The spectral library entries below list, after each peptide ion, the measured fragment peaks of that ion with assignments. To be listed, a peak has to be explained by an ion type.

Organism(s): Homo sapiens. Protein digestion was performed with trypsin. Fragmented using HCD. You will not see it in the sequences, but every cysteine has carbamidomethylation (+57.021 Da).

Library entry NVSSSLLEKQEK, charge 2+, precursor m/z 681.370
101.071 9 immonium Q
129.102 35 y1-H2O
130.086 6 y1-NH3
147.112 15 y1
186.123 100 a2
214.118 38 b2
258.143 6 y2-H2O
532.309 12 y4
574.811 19 y10++
661.357 10 y5
672.851 8 p-NH3++
774.436 11 y6
887.507 7 y7
974.537 9 y8
1061.579 15 y9
1148.614 50 y10
Confidence in the match: secure, 99%